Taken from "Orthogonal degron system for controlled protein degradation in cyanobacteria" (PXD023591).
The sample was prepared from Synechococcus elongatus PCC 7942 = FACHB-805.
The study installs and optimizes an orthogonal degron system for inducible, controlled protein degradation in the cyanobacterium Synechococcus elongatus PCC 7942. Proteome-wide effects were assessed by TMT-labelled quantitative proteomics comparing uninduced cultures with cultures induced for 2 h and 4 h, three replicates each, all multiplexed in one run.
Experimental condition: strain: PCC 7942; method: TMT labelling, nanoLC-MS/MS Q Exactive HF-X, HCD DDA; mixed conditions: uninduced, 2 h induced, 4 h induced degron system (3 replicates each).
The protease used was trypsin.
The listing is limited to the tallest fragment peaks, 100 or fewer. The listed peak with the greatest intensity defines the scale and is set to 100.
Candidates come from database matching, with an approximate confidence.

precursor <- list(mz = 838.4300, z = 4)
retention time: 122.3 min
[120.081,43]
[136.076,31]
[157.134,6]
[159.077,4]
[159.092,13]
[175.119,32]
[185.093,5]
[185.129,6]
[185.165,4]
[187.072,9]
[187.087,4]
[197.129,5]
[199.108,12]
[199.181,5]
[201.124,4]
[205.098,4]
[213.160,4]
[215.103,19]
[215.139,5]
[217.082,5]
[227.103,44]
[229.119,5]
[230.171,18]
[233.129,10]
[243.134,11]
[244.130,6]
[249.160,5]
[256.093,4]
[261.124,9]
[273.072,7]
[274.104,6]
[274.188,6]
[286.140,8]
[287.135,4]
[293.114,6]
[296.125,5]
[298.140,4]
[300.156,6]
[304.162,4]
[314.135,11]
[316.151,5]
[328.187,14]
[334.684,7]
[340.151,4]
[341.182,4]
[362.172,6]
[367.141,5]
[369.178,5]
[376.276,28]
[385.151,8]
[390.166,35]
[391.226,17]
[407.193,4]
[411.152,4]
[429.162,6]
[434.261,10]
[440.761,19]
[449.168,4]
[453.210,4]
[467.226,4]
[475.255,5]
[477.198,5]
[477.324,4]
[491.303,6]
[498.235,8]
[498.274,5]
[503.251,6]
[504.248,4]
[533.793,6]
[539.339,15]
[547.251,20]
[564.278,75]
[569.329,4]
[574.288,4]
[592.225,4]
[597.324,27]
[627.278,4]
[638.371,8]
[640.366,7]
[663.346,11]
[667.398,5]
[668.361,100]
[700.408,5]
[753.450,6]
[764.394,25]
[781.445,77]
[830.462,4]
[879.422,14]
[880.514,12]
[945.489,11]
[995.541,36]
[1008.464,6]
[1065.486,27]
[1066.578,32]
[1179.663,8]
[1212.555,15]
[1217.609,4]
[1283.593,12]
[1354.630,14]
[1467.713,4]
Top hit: (+229.16)-GFYALVDAILDSPEYIAAFGEDTVPYER
Match probability: 90%
Modified residues: a TMT 6/10/11-plex tag on the N-terminus | Elemental formula: C153[13C]4H229N32[15N]O48 | Monoisotopic mass: 3349.6597 Da | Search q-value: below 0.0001 | Species: Synechococcus sp. | Residues whose order the peaks leave open: G1-F2, L10-Y15
Peak identities: imm(F) (120.081) | imm(Y) (136.076) | internal-AL-CO (157.134) | internal-DA-CO (159.077) | y1 (175.119) | internal-SP (185.093) | internal-AL (185.129) | internal-LV-CO (185.165) | internal-DA (187.072) | internal-VP (197.129) | internal-PE-CO (199.108) | internal-TV (201.124) | internal-FG (205.098) | internal-LV (213.160) | internal-VD (215.103) | internal-DT (217.082) | internal-PE (227.103) | internal-LD (229.119) | tag ion (230.171) | internal-PY-CO (233.129) | internal-PY (261.124) | internal-VDA (286.140) | y2-NH3 (287.135) | internal-EY (293.114) | internal-SPE-H2O (296.125) | internal-LDS-H2O (298.140) | internal-DAI (300.156) | y2 (304.162) | internal-SPE (314.135) | internal-LDS (316.151) | internal-LVD (328.187) | internal-PEY (390.166) | internal-DSPE (429.162) | b2 (434.261) | internal-FGED (449.168) | y3 (467.226) | internal-SPEY (477.198) | internal-PEYI (503.251) | y4-NH3 (547.251) | y4 (564.278) | a3 (569.329) | internal-PEYIA (574.288) | b3 (597.324) | a4 (640.366) | y5 (663.346) | b4 (668.361) | a5 (753.450) | y6 (764.394) | b5 (781.445) | y7 (879.422) | b6 (880.514) | b7 (995.541) | y8 (1008.464) | y9 (1065.486) | b8 (1066.578) | b9 (1179.663) | y10 (1212.555) | y11 (1283.593) | y12 (1354.630) | y13 (1467.713)